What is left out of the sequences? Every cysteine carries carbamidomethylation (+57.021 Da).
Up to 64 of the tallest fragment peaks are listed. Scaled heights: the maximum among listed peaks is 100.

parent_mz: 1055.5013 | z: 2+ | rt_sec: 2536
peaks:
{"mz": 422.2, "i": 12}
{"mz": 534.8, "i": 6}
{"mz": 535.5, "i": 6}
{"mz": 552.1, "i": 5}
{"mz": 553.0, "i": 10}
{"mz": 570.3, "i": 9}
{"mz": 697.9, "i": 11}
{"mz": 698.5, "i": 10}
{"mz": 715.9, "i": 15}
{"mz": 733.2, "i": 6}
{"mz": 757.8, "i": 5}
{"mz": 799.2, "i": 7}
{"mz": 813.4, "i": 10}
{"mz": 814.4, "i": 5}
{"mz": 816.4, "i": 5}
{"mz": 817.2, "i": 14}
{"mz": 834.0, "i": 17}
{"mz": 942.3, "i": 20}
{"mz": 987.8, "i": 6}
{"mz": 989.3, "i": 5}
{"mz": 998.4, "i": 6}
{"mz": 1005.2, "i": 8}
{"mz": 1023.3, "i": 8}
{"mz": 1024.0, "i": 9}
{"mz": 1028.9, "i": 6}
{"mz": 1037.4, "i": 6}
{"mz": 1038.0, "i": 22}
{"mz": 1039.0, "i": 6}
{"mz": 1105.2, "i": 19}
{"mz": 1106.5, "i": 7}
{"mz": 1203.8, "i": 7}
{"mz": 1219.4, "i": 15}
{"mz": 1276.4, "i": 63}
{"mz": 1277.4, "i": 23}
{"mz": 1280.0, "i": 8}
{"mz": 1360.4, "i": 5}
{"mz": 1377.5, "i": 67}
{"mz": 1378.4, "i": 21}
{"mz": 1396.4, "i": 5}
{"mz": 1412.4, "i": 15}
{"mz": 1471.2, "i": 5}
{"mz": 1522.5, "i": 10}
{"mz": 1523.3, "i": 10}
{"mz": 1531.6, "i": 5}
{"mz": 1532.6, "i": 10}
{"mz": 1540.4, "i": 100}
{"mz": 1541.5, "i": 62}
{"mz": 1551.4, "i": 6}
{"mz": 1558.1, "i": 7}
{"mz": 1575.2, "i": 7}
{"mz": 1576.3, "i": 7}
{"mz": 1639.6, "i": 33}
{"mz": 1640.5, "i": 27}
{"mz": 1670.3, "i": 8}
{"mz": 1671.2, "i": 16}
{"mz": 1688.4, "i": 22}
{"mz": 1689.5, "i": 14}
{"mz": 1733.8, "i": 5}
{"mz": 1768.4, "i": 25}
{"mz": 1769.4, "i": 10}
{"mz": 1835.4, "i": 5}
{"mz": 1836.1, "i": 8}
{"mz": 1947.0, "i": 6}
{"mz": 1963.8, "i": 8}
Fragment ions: 422.2 (y3+ +FQK) | 697.9 (y5+ +YL) | 813.4 (y6+ +D) | 942.3 (y7+ +E) | 1105.2 (y8+ +Y) | 1219.4 (y9+ +N) | 1276.4 (y10+ +G) | 1377.5 (y11+ +T) | 1540.4 (y12+ +Y) | 1639.6 (y13+ +V) | 1768.4 (y14+ +E) | 998.4 (y17++ +GGL) | 570.3 (b6+) | 733.2 (b7+ +Y) | 834.0 (b8+ +T) | 1005.2 (b10+ +GN) | 1412.4 (b13+ +YED) | 1575.2 (b14+ +Y) | 1688.4 (b15+ +L) | 1835.4 (b16+ +F) | 1963.8 (b17+ +Q) | 1360.4 (y11-NH3+) | 1522.5 (y12-H2O+) | 989.3 (y17-H2O++) | 552.1 (b6-H2O+) | 553.0 (b6-NH3+) | 816.4 (b8-H2O+) | 817.2 (b8-NH3+) | 814.4 (y6+ iso1) | 1277.4 (y10+ iso1) | 1378.4 (y11+ iso1) | 1523.3 (y12-H2O+ iso1) | 1541.5 (y12+ iso1) | 1576.3 (b14+ iso1) | 1640.5 (y13+ iso1) | 1689.5 (b15+ iso1) | 1769.4 (y14+ iso1)
Putative peptide: NGGLEVYTGNYEDYLFQK (confidence 0.99)
Modifications: none; Formula: C96H136N22O32; Calculated mass: 2108.9691 Da; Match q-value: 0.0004; Source protein: ATP-binding cassette subfamily F protein uup (C8U37_1084, A0A2T5IKT8); Residues: 230-247; Observed mass: 2108.988 Da; Order taken from the database: G2-L4

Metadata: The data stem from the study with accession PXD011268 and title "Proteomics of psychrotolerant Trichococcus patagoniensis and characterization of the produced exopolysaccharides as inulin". The material is from Trichococcus patagoniensis. The study examines cold adaptation in the psychrotolerant bacterium Trichococcus patagoniensis, which grows best at 30 °C but can grow below 0 °C and produces exopolysaccharide in the cold. Proteomes of cells grown at 0 °C and 30 °C were compared in quadruplicate cultures. Each sample was split into 4 gel slices, and the exopolysaccharide was characterised. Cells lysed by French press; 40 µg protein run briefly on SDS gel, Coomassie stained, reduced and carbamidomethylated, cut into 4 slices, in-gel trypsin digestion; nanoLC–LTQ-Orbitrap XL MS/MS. The digest was prepared with trypsin. Fragmented by CID. Fragment tolerance: 0.5 m/z.